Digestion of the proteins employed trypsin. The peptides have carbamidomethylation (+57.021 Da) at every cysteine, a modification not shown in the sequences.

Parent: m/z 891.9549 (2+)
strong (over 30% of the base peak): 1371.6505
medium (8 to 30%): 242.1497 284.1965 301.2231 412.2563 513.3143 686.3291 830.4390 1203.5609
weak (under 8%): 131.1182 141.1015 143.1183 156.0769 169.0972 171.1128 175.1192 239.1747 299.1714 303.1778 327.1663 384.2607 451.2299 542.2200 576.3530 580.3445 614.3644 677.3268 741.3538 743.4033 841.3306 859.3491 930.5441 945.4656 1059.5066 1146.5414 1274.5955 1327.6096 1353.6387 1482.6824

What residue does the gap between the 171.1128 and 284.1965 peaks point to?
Peak-to-peak difference 113.0837; matches leucine or isoleucine (L/I), residue mass 113.0841.

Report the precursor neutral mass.
It comes to 1781.895 Da, via (m/z − 1.00728) × 2.

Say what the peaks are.
175.1192 → y1
303.1778 → y2
513.3143 → y4
614.3644 → y5
743.4033 → y6
830.4390 → y7
945.4656 → y8
1059.5066 → y9
1146.5414 → y10
1203.5609 → y11
1274.5955 → y12
1371.6505 → y13
686.3291 → y13²⁺
171.1128 → b2
284.1965 → b3
412.2563 → b4
580.3445 → b6
1353.6387 → y13-H2O
677.3268 → y13-H2O²⁺
1482.6824 → y14-NH3
741.3538 → y14-H2O²⁺
143.1183 → a2
384.2607 → a4
141.1015 → int PA-CO
169.0972 → int PA
242.1497 → int LQ
299.1714 → int GLQ
542.2200 → int PAGSND

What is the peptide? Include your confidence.
LGLQPAGSNDSETPIQR
How sure: high

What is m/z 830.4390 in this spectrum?
m/z 830.4390 is identified as y7, representing the last 7 residues (SETPIQR), charge 1+.